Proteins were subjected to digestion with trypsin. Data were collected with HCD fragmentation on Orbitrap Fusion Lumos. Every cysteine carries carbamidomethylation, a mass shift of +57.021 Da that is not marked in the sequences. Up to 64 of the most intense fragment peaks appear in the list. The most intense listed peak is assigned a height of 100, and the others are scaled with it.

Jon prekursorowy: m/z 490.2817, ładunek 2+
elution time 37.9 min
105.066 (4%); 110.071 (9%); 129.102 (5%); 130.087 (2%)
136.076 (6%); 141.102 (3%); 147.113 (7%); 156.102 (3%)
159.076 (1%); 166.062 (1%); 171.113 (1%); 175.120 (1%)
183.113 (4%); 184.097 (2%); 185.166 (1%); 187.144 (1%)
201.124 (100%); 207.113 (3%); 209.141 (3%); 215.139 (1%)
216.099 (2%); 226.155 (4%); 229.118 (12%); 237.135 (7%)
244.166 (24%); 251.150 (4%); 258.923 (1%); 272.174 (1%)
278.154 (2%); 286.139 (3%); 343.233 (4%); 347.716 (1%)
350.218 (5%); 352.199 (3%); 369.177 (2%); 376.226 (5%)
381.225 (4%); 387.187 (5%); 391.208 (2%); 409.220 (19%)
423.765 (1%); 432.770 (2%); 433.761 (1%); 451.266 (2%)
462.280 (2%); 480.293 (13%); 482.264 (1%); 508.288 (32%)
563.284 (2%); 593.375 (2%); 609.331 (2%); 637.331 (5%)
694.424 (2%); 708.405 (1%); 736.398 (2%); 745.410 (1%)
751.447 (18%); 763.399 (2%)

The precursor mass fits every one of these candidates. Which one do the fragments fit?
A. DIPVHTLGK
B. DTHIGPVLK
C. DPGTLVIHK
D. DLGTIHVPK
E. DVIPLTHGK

Result: D, DLGTIHVPK.

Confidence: very high, 99%
Ions assigned: 201.124 (a2) | 244.166 (y2) | 409.220 (int GTIH) | 751.447 (y7) | 480.293 (y4) | 229.118 (b2) | 110.071 (imm. H) | 147.113 (y1) | 237.135 (int HV) | 129.102 (y1-H2O) | 376.226 (y7++) | 350.218 (int IHV) | 387.187 (b4) | 637.331 (b6) | 343.233 (y3) | 251.150 (int IH) | 226.155 (y2-H2O) | 286.139 (b3) | 352.199 (int TIH) | 209.141 (int HV-CO) | 130.087 (y1-NH3) | 451.266 (int TIHV) | 593.375 (y5) | 369.177 (b4-H2O) | 432.770 (y8++) | 609.331 (a6) | 736.398 (b7) | 694.424 (y6) | 462.280 (y4-H2O) | 215.139 (int TI) | 423.765 (y8-H2O++) | 347.716 (y6++) | 482.264 (b5-H2O) | 159.076 (int GT) | 708.405 (a7) | 171.113 (int LG) | 187.144 (int TI-CO)